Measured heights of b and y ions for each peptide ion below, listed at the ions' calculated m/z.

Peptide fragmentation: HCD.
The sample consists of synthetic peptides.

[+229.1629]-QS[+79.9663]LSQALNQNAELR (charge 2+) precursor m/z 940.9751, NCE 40
175.1190 (1.000) <y1>
288.2030 (0.780) <y2>
358.2288 (0.640) <b1>
488.2827 (0.150) <y4>
525.2272 (0.030) <b2>
602.3256 (0.110) <y5>
730.3842 (0.080) <y6>
924.4389 (0.050) <b6>
957.5112 (0.140) <y8>
1028.5483 (0.160) <y9>
1156.6069 (0.090) <y10>
1243.6389 (0.170) <y11>
1356.7230 (0.110) <y12>

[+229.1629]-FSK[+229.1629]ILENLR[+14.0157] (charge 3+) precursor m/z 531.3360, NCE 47
189.1346 (1.000) <y1>
302.2187 (0.130) <y2>
377.2386 (0.230) <b1>
411.2679 (0.390) <b3^2+>
416.2616 (0.250) <y3>
464.2707 (0.140) <b2>
467.8099 (0.400) <b4^2+>
524.3520 (0.230) <b5^2+>
545.3042 (0.110) <y4>
564.8687 (0.040) <y7^2+>
588.8733 (0.260) <b6^2+>
608.3848 (0.100) <y8^2+>
645.8947 (0.150) <b7^2+>
658.3882 (0.170) <y5>
771.4723 (0.100) <y6>
1047.6967 (0.020) <b5>

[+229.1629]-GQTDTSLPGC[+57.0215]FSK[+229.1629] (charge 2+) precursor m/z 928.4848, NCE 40
287.1917 (0.250) <b1>
376.2757 (0.300) <y1>
415.2502 (0.300) <b2>
463.3078 (0.300) <y2>
516.2979 (0.130) <b3>
610.3762 (0.180) <y3>
613.3260 (0.030) <y9^2+>
631.3249 (0.880) <b4>
732.3726 (0.310) <b5>
819.4046 (0.700) <b6>
827.4283 (0.120) <y5>
924.4811 (1.000) <y6>
932.4886 (0.290) <b7>
1029.5414 (0.010) <b8>
1037.5651 (0.090) <y7>
1086.5629 (0.040) <b9>
1124.5972 (0.060) <y8>
1225.6448 (0.070) <y9>
1246.5935 (0.030) <b10>
1441.7195 (0.010) <y11>

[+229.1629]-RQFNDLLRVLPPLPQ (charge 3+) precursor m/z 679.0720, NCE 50
147.0764 (0.870) <y1>
193.6393 (0.020) <b1^2+>
244.1292 (1.000) <y2>
257.6686 (0.020) <b2^2+>
386.2713 (0.140) <b1>
388.2242 (0.060) <b4^2+>
445.7377 (0.820) <b5^2+>
502.2798 (0.280) <b6^2+>
514.3299 (0.020) <b2>
558.8218 (0.170) <b7^2+>
636.8724 (0.190) <b8^2+>
661.3983 (0.030) <b3>
664.4028 (0.060) <y6>
686.4066 (0.060) <b9^2+>
775.4412 (0.060) <b4>
890.4682 (0.290) <b5>
1003.5522 (0.050) <b6>
1116.6364 (0.060) <b7>